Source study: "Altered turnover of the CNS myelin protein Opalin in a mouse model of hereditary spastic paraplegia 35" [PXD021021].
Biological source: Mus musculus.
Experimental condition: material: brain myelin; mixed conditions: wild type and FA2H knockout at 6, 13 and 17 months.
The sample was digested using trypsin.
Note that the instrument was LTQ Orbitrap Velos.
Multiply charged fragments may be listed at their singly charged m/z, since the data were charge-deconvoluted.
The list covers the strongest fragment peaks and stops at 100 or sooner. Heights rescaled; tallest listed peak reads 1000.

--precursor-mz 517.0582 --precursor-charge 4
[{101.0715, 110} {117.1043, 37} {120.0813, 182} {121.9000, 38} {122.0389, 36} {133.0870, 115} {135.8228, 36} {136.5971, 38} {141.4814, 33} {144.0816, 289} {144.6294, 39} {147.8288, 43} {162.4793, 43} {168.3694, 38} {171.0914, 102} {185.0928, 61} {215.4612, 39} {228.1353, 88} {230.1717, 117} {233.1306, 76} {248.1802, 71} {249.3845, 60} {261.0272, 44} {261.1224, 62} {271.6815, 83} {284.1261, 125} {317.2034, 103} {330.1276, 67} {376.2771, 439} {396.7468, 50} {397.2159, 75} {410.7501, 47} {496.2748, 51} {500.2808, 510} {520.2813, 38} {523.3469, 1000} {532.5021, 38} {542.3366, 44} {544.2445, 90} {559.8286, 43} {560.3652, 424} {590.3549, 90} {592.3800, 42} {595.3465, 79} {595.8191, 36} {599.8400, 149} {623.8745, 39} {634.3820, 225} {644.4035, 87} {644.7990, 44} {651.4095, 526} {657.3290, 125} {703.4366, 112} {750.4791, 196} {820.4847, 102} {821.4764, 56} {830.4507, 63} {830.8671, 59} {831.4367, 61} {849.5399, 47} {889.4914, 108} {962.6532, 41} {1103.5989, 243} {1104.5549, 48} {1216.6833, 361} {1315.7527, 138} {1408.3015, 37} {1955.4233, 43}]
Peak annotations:
mz,ion
376.2771,y1
523.3469,y2
651.4095,y3
750.4791,y4
849.5399,y5
560.3652,b3
820.4847,b5
410.7501,b5 2+
1103.5989,b8
1216.6833,b9
1315.7527,b10
634.3820,y3-NH3
185.0928,b2-H2O
271.6815,b3-H2O 2+
599.8400,b9-H2O 2+
228.1353,internal-VQ
233.1306,internal-PY-CO
261.1224,internal-PY
284.1261,internal-PAD
544.2445,internal-PYPAD
595.3465,internal-PADIVV
657.3290,internal-PYPADI
101.0715,Q immonium
120.0813,F immonium
230.1717,cleaved tag
Match: TTK(+229.16)PYPADIVVQFK(+229.16) (confidence 99%)
Modifications: a TMT 6/10/11-plex tag on K3 and a TMT 6/10/11-plex tag on K14
Molecular formula: C92[13C]8H159N19[15N]2O25
Theoretical neutral mass: 2064.2025 Da
Precursor error: +0.6 ppm
From protein: Contactin-1 (Cntn1, P12960)
Position in protein: 236-249
Species: Mus musculus
Residues whose order the peaks leave open: T1-K3, P4-Y5, P6-D8